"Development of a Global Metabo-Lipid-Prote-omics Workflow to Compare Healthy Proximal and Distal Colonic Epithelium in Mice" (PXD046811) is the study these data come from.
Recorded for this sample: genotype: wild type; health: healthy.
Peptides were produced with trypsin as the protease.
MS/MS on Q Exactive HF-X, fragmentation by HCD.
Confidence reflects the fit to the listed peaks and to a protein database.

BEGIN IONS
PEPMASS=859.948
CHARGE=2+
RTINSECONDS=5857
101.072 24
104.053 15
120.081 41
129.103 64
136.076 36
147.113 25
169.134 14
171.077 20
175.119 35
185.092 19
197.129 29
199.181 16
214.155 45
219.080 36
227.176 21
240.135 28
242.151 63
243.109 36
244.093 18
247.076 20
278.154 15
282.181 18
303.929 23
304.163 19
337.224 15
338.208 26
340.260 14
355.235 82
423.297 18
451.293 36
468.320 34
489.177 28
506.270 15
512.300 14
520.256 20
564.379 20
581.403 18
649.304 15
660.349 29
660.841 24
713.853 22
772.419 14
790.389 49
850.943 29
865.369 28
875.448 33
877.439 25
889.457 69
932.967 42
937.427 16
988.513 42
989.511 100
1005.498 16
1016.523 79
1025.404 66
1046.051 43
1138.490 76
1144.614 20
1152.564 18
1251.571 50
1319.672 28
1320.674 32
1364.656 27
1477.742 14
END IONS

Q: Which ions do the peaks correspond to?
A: 147.113 [y1]; 520.256 [y4]; 649.304 [y5]; 865.369 [y7]; 1025.404 [y8]; 1138.490 [y9]; 1251.571 [y10]; 1364.656 [y11]; 1477.742 [y12]; 242.151 [b2]; 355.235 [b3]; 468.320 [b4]; 581.403 [b5]; 129.103 [y1-18]; 337.224 [b3-18]; 338.208 [b3-17]; 451.293 [b4-17]; 564.379 [b5-17]; 101.072 [a1]; 214.155 [a2]; 850.943 [prec-18^2+]; 340.260 [internal-LLL]; 104.053 [immonium M]

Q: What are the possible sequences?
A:
- QLLLLLC[Carbamidomethyl]SEENMQK | 98%
Likely also present: KFVHLLDQSDQDFQEELDLMK, charge 3, m/z 860.08; its peaks: 278.154 [y2]; 512.300 [b4]; 877.439 [y7]; 1005.498 [y8]; 1152.564 [y9]